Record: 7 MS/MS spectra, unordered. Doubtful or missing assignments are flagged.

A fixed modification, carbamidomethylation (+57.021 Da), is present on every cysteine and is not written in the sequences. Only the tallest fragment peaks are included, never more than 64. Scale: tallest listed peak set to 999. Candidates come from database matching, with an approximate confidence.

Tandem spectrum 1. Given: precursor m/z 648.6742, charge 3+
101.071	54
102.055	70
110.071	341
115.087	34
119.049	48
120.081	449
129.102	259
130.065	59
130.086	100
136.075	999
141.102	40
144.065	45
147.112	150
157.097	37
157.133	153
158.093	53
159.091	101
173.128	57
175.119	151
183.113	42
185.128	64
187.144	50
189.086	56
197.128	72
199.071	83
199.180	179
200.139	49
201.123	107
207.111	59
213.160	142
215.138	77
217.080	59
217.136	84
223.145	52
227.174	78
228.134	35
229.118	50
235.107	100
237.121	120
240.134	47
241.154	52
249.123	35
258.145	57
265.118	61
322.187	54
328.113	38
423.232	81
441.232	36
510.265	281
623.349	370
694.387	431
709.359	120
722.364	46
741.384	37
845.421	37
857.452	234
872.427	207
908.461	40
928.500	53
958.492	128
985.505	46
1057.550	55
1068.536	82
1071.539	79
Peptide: GVVHTTGGYLTYALSTFR at M+1
Estimated confidence: confident
Could also be: none close
What each peak is: 110.071 -> H immonium | 120.081 -> F immonium | 129.102 -> a2+ | 136.075 -> Y immonium | 157.097 -> b2+ | 157.133 -> internal AL-CO | 158.093 -> y1-NH3+ | 173.128 -> internal LS-CO | 175.119 -> y1+ | 183.113 -> internal LS-H2O | 185.128 -> internal AL | 187.144 -> internal LT-CO | 189.086 -> internal ST | 197.128 -> internal LT-H2O | 201.123 -> internal LS | 207.111 -> internal YA-CO | 215.138 -> internal LT | 235.107 -> internal YA | 237.121 -> internal TY-CO | 249.123 -> internal TF | 265.118 -> internal TY | 322.187 -> y2+ | 423.232 -> y3+ | 510.265 -> y4+ | 623.349 -> y5+ | 694.387 -> y6+ | 709.359 -> b8+ | 857.452 -> y7+ | 872.427 -> b9+ | 958.492 -> y8+ | 985.505 -> b10+ | 1068.536 -> b11-H2O+

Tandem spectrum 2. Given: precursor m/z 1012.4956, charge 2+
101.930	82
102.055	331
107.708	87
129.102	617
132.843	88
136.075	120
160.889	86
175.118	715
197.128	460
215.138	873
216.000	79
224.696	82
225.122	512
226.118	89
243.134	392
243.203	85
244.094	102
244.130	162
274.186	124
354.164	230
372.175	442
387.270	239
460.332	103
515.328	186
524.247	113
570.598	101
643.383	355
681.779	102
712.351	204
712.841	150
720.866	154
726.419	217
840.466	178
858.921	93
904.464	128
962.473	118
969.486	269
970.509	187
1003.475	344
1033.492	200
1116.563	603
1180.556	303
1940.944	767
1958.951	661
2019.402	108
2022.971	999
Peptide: EIELDDKFENM(ox)GAQLVR at M+1
Estimated confidence: confident
Could also be: none close
What each peak is: 102.055 -> a1+ | 175.118 -> y1+ | 215.138 -> a2+ | 225.122 -> b2-H2O+ | 243.134 -> b2+ | 244.094 -> internal EN | 244.130 -> internal DK | 274.186 -> y2+ | 354.164 -> b3-H2O+ | 372.175 -> b3+ | 387.270 -> y3+ | 515.328 -> y4+ | 643.383 -> y6+ | 712.351 -> y12++ | 726.419 -> y7-CH4SO+ | 840.466 -> y8-CH4SO+ | 904.464 -> y8+ | 1003.475 -> precursor-NH3++ | 2022.971 -> precursor+

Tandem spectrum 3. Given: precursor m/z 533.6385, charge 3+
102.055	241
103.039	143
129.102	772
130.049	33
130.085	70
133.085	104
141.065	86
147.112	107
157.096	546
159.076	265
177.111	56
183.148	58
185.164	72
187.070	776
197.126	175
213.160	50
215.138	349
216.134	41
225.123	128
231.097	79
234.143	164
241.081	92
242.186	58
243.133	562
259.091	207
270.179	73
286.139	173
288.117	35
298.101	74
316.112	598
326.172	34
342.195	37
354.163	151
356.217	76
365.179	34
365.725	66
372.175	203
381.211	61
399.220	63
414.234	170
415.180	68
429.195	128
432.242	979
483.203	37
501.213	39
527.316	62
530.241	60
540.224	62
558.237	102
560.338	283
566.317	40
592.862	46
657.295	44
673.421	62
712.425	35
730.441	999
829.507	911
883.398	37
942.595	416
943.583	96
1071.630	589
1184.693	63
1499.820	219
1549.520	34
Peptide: unknown

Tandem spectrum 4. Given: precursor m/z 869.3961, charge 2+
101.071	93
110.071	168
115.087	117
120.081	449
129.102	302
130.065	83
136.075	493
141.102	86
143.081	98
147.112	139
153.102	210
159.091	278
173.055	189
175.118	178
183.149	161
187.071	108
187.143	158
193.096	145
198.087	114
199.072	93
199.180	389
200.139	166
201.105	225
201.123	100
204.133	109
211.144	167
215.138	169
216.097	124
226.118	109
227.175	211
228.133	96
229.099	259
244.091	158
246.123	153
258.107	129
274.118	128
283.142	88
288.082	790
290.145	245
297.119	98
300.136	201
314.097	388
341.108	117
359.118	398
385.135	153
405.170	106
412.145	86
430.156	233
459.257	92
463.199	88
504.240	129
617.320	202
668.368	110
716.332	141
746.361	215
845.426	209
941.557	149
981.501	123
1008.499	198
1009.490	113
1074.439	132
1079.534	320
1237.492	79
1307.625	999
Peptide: DGDAAPMAYVELVDRD at M+1
Estimated confidence: confident
Could also be: none close
What each peak is: 136.075 -> Y immonium | 173.055 -> b2+ | 244.091 -> internal GDA | 258.107 -> internal DAA | 288.082 -> b3+ | 290.145 -> y2+ | 300.136 -> internal APM | 341.108 -> b4-H2O+ | 359.118 -> b4+ | 405.170 -> y3+ | 412.145 -> b5-H2O+ | 430.156 -> b5+ | 463.199 -> internal PMAY | 504.240 -> y4+ | 617.320 -> y5+ | 746.361 -> y6+ | 845.426 -> y7+ | 1008.499 -> y8+ | 1079.534 -> y9+ | 1307.625 -> y11+

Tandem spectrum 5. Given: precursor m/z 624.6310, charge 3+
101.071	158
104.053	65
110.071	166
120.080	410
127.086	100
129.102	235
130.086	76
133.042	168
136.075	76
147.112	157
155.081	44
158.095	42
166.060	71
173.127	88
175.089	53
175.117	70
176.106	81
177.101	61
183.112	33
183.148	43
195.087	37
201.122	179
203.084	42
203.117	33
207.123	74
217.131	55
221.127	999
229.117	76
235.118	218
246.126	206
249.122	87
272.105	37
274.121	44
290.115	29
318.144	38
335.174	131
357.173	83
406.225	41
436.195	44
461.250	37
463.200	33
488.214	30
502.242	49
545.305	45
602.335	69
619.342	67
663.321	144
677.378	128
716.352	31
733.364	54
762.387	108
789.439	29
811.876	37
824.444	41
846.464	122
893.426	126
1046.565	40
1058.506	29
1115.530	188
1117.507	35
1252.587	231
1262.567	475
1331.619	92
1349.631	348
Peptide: TFCIPHGGGGPGMGPIGMK at M+1
Estimated confidence: confident
Could also be: none close
What each peak is: 104.053 -> M immonium | 110.071 -> H immonium | 120.080 -> F immonium | 127.086 -> internal GP-CO | 129.102 -> y1-H2O+ | 130.086 -> y1-NH3+ | 133.042 -> C(cam) immonium | 147.112 -> y1+ | 155.081 -> internal GP | 195.087 -> internal HG | 207.123 -> internal PH-CO | 221.127 -> a2+ | 235.118 -> internal PH | 246.126 -> internal CI-CO | 249.122 -> b2+ | 274.121 -> internal CI | 318.144 -> y3-NH3+ | 335.174 -> y3+ | 463.200 -> internal PHGGGG | 545.305 -> y5+ | 602.335 -> y6+ | 716.352 -> y7-NH3+ | 733.364 -> y7+ | 811.876 -> y17++ | 1058.506 -> y12+ | 1115.530 -> y13+ | 1252.587 -> y14+ | 1349.631 -> y15+

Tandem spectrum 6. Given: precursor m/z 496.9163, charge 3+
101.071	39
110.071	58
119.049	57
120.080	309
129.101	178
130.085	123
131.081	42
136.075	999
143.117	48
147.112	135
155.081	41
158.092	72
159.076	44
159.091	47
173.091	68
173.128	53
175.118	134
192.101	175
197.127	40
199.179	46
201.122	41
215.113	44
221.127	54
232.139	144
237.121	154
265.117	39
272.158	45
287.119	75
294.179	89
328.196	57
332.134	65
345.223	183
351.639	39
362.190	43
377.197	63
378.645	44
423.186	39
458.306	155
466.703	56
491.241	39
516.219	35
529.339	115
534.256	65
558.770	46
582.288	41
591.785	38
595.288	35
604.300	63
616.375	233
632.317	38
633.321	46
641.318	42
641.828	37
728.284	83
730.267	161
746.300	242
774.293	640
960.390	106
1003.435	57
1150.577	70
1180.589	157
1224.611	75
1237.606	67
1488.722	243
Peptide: YTLAGTEVSALLGR + a calcium ion in place of two protons (+37.947 Da) (site open)
Estimated confidence: probable
Could also be: none close
What each peak is: 131.081 -> internal GT-CO | 136.075 -> Y immonium | 158.092 -> y1-NH3+ | 159.076 -> internal GT | 175.118 -> y1+ | 215.113 -> y2-NH3+ | 232.139 -> y2+ | 237.121 -> a2+ | 265.117 -> b2+ | 272.158 -> internal SAL | 328.196 -> y3-NH3+ | 345.223 -> y3+ | 458.306 -> y4+ | 491.241 -> precursor-NH3+++ | 529.339 -> y5+ | 604.300 -> y12-NH3++ | 616.375 -> y6+ | 746.300 -> a7+ | 774.293 -> b7+ | 960.390 -> b9+ | 1224.611 -> y12+ | 1488.722 -> precursor+

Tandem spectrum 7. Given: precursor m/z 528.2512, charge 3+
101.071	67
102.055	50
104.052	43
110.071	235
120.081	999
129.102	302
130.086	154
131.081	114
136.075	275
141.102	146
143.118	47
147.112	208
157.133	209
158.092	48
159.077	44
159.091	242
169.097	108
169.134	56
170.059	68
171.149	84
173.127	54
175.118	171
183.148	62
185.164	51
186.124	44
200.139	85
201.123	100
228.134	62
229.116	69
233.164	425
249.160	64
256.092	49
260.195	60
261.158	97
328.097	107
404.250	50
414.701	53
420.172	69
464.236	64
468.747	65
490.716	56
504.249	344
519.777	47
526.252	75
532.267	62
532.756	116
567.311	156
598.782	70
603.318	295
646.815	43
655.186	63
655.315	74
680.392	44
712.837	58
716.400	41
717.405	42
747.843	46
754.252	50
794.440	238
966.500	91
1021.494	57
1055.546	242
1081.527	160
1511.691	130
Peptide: ASDIDDVILVGGQSR, carrying a calcium ion in place of two protons (+37.947 Da) at an undetermined site
Estimated confidence: probable
Could also be: none close
What each peak is: 101.071 -> Q immonium | 131.081 -> a2+ | 158.092 -> y1-NH3+ | 159.077 -> b2+ | 175.118 -> y1+ | 256.092 -> b3-H2O+ | 504.249 -> y5+ | 532.267 -> y10-H2O++ | 532.756 -> y10-NH3++ | 598.782 -> y11++ | 603.318 -> y6+ | 646.815 -> y12-NH3++ | 655.186 -> b6+ | 655.315 -> y12++ | 712.837 -> y13++ | 716.400 -> y7+ | 747.843 -> y14-NH3++ | 754.252 -> b7+ | 1081.527 -> y10+ | 1511.691 -> y14+

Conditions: Digestion: trypsin. Spectra were acquired on Q Exactive. These are deconvoluted peaks, so an ion of higher charge, the precursor included, can appear at its 1+ m/z.